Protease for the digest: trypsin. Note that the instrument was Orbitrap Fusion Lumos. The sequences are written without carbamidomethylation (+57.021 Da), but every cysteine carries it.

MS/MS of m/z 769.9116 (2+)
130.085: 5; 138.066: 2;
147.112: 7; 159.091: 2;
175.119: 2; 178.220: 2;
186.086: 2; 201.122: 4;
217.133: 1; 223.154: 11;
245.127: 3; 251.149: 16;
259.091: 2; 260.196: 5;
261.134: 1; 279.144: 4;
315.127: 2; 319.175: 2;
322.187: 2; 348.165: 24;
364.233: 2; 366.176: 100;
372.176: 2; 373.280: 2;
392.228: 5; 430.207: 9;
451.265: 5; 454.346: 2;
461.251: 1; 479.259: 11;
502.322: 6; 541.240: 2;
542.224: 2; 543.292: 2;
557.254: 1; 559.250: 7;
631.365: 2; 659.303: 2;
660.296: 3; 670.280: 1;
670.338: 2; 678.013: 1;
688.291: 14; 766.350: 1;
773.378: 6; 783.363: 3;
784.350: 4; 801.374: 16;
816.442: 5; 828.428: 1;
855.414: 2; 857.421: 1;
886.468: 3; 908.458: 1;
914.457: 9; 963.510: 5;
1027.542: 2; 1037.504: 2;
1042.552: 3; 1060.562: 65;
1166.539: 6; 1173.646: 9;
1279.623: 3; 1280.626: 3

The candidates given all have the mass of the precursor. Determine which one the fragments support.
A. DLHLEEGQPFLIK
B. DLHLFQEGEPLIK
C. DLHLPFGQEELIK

Answer: C
Count the b and y ions that match: 9 for A, 9 for B and 15 for C.

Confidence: 99%
Peak assignments: 130.085 -> y_1-NH3 | 147.112 -> y_1 | 186.086 -> int(GQ) | 201.122 -> a_2 | 217.133 -> int(PF-CO) | 223.154 -> int(LH-CO) | 245.127 -> int(PF) | 251.149 -> int(LH) | 259.091 -> int(EE) | 260.196 -> y_2 | 315.127 -> int(GQE) | 348.165 -> b_3-H2O | 364.233 -> int(LHL) | 366.176 -> b_3 | 372.176 -> int(EEL) | 373.280 -> y_3 | 430.207 -> int(PFGQ) | 451.265 -> a_4 | 461.251 -> b_4-H2O | 479.259 -> b_4 | 502.322 -> y_4 | 559.250 -> int(PFGQE) | 631.365 -> y_5 | 688.291 -> int(PFGQEE) | 816.442 -> y_7 | 908.458 -> b_8 | 963.510 -> y_8 | 1037.504 -> b_9 | 1042.552 -> y_9-H2O | 1060.562 -> y_9 | 1166.539 -> b_10 | 1173.646 -> y_10 | 1279.623 -> b_11 | 1280.626 -> b_11 iso1